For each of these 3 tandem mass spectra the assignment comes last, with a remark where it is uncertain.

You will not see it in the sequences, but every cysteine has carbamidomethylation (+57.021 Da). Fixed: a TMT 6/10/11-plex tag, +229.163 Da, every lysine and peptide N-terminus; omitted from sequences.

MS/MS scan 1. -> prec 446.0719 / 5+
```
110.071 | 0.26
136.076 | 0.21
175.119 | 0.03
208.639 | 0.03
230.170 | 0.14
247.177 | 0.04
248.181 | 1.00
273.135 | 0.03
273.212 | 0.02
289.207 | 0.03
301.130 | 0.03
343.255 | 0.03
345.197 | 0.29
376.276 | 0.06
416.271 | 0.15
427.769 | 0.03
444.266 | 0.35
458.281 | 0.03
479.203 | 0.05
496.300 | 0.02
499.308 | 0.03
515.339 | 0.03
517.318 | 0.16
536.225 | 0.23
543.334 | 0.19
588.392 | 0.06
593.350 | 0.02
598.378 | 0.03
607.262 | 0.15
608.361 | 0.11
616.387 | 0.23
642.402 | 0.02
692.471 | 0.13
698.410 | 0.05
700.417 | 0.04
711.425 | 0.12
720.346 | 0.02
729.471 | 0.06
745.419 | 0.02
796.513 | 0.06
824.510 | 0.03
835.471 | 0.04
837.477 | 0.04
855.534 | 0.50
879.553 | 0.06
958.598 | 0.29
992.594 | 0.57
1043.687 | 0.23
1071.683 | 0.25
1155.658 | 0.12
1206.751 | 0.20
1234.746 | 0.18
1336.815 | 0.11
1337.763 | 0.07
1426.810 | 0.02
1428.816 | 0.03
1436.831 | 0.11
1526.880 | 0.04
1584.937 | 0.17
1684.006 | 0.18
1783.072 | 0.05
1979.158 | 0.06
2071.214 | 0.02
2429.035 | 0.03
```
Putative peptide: unassigned
Observed mass: 2225.323 Da

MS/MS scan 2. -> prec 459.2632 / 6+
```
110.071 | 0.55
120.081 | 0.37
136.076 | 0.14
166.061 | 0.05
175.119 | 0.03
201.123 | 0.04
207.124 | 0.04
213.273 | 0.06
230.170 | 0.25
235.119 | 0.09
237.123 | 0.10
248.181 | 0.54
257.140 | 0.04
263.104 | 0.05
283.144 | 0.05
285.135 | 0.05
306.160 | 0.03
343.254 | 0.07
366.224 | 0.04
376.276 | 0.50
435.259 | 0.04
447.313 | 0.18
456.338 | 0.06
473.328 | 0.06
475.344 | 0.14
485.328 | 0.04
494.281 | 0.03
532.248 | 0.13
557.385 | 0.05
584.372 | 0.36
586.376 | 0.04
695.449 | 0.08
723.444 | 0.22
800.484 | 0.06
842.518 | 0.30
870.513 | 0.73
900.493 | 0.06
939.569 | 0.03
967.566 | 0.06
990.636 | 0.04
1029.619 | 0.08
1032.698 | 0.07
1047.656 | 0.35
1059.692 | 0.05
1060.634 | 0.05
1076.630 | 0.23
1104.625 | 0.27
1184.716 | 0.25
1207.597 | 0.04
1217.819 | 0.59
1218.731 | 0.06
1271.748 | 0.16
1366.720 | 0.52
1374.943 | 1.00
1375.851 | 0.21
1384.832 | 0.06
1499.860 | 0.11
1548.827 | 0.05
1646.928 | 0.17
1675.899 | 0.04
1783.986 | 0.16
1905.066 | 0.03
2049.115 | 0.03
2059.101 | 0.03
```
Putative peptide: unknown
Observed mass: 2749.536 Da

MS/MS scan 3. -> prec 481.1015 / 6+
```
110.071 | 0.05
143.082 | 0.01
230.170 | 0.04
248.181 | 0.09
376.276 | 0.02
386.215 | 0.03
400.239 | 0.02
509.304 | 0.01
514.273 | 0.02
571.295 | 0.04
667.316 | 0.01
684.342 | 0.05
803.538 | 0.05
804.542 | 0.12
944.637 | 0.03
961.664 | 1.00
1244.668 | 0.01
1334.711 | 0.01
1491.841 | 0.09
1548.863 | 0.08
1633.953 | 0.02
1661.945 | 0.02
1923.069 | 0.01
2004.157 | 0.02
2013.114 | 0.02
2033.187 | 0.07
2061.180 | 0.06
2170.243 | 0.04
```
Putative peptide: not identified
Observed mass: 2880.565 Da

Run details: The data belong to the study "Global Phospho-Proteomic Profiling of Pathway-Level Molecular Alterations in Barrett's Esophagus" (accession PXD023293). Organism of origin: Homo sapiens. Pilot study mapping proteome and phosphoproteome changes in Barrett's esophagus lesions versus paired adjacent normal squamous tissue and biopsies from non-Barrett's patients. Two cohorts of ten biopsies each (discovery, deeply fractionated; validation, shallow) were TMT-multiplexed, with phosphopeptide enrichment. The protease here was trypsin. Instrument for these spectra: Q Exactive HF-X. Fragments with a clear isotope pattern were recalculated as singly charged ions.